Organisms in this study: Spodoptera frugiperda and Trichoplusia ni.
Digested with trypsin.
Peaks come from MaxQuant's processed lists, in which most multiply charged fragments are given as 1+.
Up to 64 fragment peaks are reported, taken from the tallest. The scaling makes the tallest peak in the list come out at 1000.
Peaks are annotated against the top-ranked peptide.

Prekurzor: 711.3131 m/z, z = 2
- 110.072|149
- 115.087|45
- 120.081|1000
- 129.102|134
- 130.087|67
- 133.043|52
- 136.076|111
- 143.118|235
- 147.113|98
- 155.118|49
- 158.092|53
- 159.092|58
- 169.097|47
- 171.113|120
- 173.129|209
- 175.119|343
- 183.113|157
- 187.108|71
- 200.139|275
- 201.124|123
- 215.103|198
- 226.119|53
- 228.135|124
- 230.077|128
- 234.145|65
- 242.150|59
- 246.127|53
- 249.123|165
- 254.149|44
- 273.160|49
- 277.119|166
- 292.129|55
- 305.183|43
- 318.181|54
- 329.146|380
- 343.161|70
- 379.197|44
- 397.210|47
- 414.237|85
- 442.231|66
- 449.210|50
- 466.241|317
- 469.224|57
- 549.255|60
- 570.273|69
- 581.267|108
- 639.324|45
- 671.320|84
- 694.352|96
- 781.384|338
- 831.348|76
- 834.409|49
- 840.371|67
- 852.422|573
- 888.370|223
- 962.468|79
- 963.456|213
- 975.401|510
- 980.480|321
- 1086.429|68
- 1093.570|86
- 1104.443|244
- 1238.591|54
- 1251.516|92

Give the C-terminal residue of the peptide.
Arginine (R).

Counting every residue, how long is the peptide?
The peptide has 12 residues.

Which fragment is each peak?
175.119: y1 +R, 469.224: y3 +YM, 570.273: y4 +T, 671.320: y5 +T, 831.348: y6 +C[Carbamidomethyl], 888.370: y7 +G, 975.401: y8 +S, 1104.443: y9 +E, 1251.516: y10 +F, 171.113: b2 +GL, 318.181: b3 +F, 158.092: y1-17, 1086.429: y9-18, 143.118: a2, 120.081: imm F, 133.043: imm C(cam), 136.076: imm Y

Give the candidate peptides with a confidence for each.
GLFESGC[Carbamidomethyl]TTYMR (confidence 0.99)

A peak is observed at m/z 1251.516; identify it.
m/z 1251.516 is assigned as y10, that is, the last 10 residues (FESGCTTYMR), charge 1+.

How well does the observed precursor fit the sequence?
Calculated m/z 711.3130 implies an error of +0.1 ppm.